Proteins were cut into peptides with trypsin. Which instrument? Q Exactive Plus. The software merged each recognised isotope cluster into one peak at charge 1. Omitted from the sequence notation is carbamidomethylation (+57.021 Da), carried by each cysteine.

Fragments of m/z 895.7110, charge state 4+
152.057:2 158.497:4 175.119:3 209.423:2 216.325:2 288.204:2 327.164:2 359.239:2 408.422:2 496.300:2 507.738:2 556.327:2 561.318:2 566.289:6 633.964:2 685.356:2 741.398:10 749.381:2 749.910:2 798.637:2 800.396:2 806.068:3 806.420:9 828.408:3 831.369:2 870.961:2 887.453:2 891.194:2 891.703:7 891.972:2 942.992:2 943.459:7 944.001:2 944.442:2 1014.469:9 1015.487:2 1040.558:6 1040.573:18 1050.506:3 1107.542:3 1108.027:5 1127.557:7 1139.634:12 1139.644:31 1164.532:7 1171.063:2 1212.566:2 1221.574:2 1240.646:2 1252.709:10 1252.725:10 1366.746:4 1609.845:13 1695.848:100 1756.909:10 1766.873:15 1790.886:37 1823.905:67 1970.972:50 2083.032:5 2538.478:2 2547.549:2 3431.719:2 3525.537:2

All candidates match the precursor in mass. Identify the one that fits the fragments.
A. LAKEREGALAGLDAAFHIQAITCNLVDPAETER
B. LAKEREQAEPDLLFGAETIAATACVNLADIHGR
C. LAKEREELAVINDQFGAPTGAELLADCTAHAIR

Option C. How many b and y ions match? 1 for A, 1 for B and 25 for C.

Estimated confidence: 99%
Fragment matches:
- y1, 175.12
- y2, 288.20
- y3, 359.24
- y4, 496.30
- y7, 828.41
- y8, 943.46
- y9, 1014.47
- y9 2+, 507.74
- y10, 1127.56
- y11, 1240.65
- y12 2+, 685.36
- y14 2+, 749.38
- y16, 1695.85
- y17, 1766.87
- y18, 1823.91
- y19, 1970.97
- y21 2+, 1107.54
- b9, 1040.57
- b10, 1139.64
- b11, 1252.73
- b12, 1366.75
- b13 2+, 741.40
- b14, 1609.85
- b15, 1756.91
- b17 2+, 942.99
- y23-NH3 2+, 1212.57
- b10-H2O 2+, 561.32
- parent-H2O 4+, 891.19
- int GAPT, 327.16